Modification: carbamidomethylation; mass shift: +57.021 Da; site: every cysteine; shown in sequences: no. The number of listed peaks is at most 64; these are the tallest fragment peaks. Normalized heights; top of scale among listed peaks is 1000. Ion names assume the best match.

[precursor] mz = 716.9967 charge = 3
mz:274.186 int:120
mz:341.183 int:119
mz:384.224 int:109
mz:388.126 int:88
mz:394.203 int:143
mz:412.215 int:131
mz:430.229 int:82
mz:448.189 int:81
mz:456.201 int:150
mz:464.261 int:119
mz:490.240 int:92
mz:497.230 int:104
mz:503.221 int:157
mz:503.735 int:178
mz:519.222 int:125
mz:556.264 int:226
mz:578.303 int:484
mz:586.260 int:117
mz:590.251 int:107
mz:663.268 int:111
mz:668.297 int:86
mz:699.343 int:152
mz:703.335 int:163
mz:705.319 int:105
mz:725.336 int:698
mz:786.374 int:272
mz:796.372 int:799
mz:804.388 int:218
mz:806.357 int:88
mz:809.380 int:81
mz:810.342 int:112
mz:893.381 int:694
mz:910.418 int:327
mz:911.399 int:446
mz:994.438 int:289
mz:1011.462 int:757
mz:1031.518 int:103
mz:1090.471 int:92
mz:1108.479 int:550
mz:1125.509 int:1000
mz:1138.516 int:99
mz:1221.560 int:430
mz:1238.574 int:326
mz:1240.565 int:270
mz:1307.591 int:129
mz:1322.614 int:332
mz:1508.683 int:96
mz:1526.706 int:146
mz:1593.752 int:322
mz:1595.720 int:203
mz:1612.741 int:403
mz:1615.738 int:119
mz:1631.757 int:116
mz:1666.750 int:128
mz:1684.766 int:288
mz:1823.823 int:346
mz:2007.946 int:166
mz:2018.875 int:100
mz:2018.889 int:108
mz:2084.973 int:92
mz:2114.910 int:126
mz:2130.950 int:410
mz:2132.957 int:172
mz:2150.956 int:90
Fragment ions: no assignments
Possible identities: unassigned
Precursor neutral mass: 2147.968 Da

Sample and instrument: The origin of the sample is Rattus norvegicus. Experimental condition: material: mesenteric artery; extract: anti-acetylated tubulin immunoprecipitation, trypsin and Glu-C digest. Digested with trypsin. Mass spectrometer: timsTOF Pro. These are deconvoluted peaks, so an ion of higher charge, the precursor included, can appear at its 1+ m/z.